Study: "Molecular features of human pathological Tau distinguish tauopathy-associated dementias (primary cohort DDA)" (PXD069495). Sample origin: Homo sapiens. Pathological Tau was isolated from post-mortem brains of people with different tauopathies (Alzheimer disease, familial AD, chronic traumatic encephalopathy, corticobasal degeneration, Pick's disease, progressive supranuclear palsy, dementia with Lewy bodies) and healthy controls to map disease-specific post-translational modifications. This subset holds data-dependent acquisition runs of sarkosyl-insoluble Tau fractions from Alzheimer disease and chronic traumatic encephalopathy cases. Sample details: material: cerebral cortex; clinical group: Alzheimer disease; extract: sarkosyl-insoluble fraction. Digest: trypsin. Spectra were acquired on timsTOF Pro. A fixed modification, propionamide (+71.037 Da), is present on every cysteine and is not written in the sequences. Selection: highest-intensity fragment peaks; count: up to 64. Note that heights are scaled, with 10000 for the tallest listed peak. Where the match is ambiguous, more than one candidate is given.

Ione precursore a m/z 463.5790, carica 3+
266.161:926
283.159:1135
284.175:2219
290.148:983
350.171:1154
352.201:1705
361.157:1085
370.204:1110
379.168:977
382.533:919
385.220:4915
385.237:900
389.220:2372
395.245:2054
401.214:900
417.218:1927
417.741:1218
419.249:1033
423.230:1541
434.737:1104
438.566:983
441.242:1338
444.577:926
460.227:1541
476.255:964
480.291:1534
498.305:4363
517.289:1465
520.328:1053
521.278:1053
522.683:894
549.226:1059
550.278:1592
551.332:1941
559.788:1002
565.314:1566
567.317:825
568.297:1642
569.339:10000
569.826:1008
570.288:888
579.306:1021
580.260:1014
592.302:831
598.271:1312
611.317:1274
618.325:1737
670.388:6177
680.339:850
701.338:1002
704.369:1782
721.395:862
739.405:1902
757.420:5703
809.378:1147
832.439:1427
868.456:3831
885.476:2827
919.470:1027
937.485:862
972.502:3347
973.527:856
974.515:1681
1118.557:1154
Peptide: GPVYSQSTALTHK (99%)
Monoisotopic mass: 1387.7096 Da
Share of listed intensity explained: 57%
Source protein: Cullin-associated NEDD8-dissociated protein 1 (CAND1, Q86VP6)
Neutral mass: 1387.715 Da
Stretches of unproven order: G1-V3, H12-K13
Fragment annotation: 266.161 y2-H2O | 284.175 y2 | 350.171 VYS internal | 352.201 LTH internal | 370.204 y7-H2O++ | 385.220 y3 | 389.220 a4 | 417.218 b4 | 434.737 y8-NH3++ | 480.291 y4-H2O | 498.305 y4 | 551.332 y5-H2O | 559.788 y10-NH3++ | 568.297 y10++ | 569.339 y5 | 670.388 y6 | 701.338 b7-H2O | 739.405 y7-H2O | 757.420 y7 | 868.456 y8-NH3 | 885.476 y8 | 972.502 y9 | 1118.557 y10-NH3